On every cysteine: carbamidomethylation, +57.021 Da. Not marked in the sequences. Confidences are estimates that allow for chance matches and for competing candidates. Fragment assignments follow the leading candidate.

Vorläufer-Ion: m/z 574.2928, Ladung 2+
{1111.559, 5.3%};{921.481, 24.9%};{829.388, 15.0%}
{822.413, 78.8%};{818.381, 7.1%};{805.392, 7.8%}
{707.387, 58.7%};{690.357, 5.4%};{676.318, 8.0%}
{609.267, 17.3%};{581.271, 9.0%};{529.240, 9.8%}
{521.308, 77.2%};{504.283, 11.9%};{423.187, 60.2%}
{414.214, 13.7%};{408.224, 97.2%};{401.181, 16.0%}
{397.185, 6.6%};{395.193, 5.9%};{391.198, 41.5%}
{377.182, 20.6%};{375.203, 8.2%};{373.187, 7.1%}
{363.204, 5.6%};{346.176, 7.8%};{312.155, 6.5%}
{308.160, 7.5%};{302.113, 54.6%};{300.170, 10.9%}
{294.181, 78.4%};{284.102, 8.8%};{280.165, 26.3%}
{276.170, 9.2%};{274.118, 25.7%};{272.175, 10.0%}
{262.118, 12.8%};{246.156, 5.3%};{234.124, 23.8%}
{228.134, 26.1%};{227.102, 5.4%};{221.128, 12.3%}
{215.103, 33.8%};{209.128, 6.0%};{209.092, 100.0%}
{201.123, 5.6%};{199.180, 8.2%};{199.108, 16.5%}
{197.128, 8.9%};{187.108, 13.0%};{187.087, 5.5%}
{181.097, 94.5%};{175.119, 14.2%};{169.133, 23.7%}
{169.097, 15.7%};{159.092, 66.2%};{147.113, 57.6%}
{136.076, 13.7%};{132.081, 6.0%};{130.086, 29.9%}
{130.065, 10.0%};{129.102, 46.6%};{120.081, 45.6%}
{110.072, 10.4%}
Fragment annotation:
  147.11 y1
  294.18 y2
  408.22 y3
  521.31 y4
  707.39 y5
  822.41 y6
  921.48 y7
  227.10 b2
  129.10 y1-H2O
  130.09 y1-NH3
  276.17 y2-H2O
  391.20 y3-NH3
  504.28 y4-NH3
  690.36 y5-NH3
  805.39 y6-NH3
  209.09 b2-H2O
  308.16 b3-H2O
  423.19 b4-H2O
  609.27 b5-H2O
  199.11 a2
  169.13 internal PV-CO
  187.11 internal VD-CO
  197.13 internal PV
  215.10 internal VD
  228.13 internal LN
  234.12 internal NF-CO
  262.12 internal NF
  272.18 internal WL-CO
  274.12 internal DW-CO
  300.17 internal WL
  302.11 internal DW
  312.16 internal PVD
  375.20 internal LNF
  401.18 internal VDW
  414.21 internal WLN
  529.24 internal DWLN
  120.08 imm F
  159.09 imm W
What it could be:
- EPVDWLNFK, very high, 99%
PTMs: none
Formula: C55H78N12O15
Calculated mass: 1146.5710 Da
Intensity explained: 78%
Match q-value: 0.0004
Measured neutral mass: 1146.571 Da

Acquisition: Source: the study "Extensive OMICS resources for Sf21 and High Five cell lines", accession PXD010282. The study covers Spodoptera frugiperda and Trichoplusia ni. Experimental condition: strain: Sf21; material: cells; extract: tryptic peptides, high pH reversed-phase prefractionated; method: MaxQuant Andromeda peak list, HCD FTMS. Digestion of the proteins employed trypsin. Peaks come from MaxQuant's processed lists, in which most multiply charged fragments are given as 1+.